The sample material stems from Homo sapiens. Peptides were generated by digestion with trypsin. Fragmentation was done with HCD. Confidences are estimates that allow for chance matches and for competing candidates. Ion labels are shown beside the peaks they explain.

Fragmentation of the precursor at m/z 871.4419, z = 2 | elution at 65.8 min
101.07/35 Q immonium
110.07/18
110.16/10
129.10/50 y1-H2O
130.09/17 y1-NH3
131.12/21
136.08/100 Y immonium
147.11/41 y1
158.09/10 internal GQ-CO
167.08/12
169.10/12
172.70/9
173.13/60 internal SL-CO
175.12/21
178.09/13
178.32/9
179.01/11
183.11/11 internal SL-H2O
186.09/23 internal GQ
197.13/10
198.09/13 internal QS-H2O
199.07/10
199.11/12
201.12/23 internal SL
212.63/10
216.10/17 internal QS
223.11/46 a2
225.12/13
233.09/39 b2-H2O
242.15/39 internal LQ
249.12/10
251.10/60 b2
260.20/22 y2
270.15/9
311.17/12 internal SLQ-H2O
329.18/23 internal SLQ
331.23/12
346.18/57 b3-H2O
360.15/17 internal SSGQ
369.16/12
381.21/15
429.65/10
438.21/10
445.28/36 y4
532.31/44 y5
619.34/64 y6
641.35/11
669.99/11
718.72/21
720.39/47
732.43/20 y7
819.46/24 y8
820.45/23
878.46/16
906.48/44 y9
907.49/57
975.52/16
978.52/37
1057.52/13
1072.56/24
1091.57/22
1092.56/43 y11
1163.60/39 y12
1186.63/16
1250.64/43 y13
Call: YSLQSAN(deam)ASSLSSGQLK [0.80]; or YSLQSANASSLSSGQLK selected as M+1 [0.10]
Source protein: Activity-dependent neuroprotector homeobox protein (ADNP, Q9H2P0)
Location: 392-408
Organism: Homo sapiens